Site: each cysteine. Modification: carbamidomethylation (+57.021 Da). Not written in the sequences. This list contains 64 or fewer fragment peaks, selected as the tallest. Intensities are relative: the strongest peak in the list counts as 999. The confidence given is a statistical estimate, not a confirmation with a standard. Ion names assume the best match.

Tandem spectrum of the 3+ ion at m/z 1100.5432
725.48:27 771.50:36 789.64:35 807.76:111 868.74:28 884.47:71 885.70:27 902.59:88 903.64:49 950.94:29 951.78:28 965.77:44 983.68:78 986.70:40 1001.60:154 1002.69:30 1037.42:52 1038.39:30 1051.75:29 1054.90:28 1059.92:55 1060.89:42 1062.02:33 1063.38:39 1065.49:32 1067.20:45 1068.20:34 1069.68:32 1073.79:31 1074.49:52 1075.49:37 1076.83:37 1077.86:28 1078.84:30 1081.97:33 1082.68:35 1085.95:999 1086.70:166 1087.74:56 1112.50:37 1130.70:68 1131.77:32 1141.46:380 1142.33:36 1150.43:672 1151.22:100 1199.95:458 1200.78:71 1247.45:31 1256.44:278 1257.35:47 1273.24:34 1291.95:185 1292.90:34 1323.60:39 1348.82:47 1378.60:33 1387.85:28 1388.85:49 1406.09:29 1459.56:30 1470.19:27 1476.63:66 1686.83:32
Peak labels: 1085.95 is y21++; 1150.43 is y22++; 1199.95 is y23++; 1141.46 is y22-H2O++; 1256.44 is y24++; 1291.95 is y25++; 1001.60 is b10; 807.76 is y15++; 902.59 is b9; 983.68 is b10-H2O; 1130.70 is b11; 903.64 is b9 isotope; 771.50 is b8-H2O; 789.64 is b8; 1686.83 is b17; 1131.77 is b11 isotope; 1002.69 is b10 isotope; 1406.09 is y27++
Proposed peptide: DSASEDLALVEPGSDSLPSPGASHLFPTYLAR (90%)
Modifications: none
Monoisotopic mass: 3298.5994 Da
Share of listed intensity explained: 65%
Bonds covered: 7 of 31
Protein match: Zinc finger FYVE domain-containing protein 26 (Zfyve26, Q5DU37)
Residues whose order the peaks leave open: D1-E5, D6-L7, P12-L17, P18-R32

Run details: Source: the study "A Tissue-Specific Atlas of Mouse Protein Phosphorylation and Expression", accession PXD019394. Organism of origin: Mus musculus. Conditions of this sample: run type: fraction series; material: brain; extract: whole proteome, in-gel tryptic digest; fraction: 2. enzyme=trypsin. Acquisition: CID on LTQ Orbitrap. MS2 resolution: low (0.5 m/z tolerance).